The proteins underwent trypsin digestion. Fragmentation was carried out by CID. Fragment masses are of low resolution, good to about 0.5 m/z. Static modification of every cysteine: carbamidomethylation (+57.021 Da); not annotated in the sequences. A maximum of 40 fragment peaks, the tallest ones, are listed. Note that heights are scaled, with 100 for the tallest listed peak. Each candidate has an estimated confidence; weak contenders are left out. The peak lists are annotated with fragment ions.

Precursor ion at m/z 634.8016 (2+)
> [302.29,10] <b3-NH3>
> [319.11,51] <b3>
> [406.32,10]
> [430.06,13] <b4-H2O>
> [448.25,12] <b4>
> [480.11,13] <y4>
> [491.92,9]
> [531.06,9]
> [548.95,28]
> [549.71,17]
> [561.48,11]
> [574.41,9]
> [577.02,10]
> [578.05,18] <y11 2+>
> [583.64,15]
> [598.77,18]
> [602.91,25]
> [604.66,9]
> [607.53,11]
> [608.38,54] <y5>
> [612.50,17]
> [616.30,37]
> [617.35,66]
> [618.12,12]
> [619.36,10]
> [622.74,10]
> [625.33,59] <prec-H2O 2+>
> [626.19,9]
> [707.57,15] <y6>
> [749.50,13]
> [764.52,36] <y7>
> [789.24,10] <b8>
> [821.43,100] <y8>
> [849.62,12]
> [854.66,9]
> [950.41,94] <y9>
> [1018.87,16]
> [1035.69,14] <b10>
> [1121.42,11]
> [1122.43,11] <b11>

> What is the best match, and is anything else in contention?
NGFEGGVQM[Oxidation]VSK
Probability correct: 99%

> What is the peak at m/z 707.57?
Ion y6 is the peak at m/z 707.57: the last 6 residues (VQMVSK), charge 1+.

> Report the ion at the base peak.
That's y8 at m/z 821.43, in other words the last 8 residues (GGVQMVSK), charge 1+.